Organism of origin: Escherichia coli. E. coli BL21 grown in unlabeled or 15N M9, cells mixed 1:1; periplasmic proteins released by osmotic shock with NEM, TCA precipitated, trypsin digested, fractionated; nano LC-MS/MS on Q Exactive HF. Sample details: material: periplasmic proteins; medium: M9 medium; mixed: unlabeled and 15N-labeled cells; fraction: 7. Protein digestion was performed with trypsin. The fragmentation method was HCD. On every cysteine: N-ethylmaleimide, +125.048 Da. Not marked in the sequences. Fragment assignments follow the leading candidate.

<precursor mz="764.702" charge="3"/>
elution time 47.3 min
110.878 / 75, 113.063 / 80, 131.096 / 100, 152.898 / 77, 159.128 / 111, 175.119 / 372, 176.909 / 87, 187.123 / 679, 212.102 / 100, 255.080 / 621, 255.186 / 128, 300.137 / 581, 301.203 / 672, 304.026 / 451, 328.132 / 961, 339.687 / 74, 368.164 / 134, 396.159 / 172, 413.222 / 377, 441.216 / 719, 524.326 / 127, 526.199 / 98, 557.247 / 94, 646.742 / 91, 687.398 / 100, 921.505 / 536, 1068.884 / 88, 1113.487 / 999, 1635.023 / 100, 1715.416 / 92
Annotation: 175.119 is y1 +R, 524.326 is y4 +HVL, 687.398 is y5 +Y, 921.505 is y7 +PH, 328.132 is b2 +CV, 441.216 is b3 +I, 300.137 is a2, 413.222 is a3, 212.102 is int(PN)
Candidate: CVIVPNDQM[Oxidation]ETPHYHVLR (90%)
Mods: oxidation on M9
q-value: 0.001
From protein: Ribonuclease E (rne, P21513)
Measured neutral mass: 2291.084 Da
Residues the ladder does not order: C1-V2, V4-T11, P12-H13, H15-L17